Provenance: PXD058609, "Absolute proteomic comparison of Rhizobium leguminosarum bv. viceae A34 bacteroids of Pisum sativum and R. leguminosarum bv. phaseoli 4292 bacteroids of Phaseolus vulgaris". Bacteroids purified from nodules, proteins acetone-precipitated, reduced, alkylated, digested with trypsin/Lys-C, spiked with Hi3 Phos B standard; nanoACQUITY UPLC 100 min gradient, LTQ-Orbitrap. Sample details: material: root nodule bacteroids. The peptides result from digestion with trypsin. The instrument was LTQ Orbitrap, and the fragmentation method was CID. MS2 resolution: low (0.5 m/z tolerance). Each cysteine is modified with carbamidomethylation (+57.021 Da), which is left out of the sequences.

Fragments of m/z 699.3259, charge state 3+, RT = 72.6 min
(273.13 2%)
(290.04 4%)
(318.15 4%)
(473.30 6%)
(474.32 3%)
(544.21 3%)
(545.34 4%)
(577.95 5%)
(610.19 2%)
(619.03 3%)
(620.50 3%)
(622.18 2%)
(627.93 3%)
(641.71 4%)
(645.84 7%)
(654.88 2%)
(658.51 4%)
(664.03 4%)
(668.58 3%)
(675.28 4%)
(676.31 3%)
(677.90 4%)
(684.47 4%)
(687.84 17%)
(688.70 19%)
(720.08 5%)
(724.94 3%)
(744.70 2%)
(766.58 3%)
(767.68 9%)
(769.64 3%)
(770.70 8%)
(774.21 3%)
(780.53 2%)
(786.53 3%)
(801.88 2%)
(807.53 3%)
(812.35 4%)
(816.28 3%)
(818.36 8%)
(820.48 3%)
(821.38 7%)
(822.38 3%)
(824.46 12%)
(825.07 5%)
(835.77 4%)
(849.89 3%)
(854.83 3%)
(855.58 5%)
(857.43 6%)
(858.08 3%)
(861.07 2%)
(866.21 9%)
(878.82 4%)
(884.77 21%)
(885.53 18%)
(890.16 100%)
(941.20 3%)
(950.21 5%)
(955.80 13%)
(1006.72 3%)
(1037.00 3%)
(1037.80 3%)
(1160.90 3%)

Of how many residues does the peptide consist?
18 residues long.

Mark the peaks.
890.16 = y16^2+; 955.80 = y17^2+; 824.46 = y15^2+; 767.68 = y14^2+; 318.15 = b2; 658.51 = y6; 545.34 = y5; 786.53 = y7

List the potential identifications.
WMMNEDAMATEKLAEGIR (99%)

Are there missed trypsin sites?
n = 1; after K12.

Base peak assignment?
The signal at m/z 890.16 is annotated y16^2+: the last 16 residues (MNEDAMATEKLAEGIR), charge 2+.

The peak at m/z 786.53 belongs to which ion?
m/z 786.53 is assigned as y7, that is, the last 7 residues (KLAEGIR), charge 1+.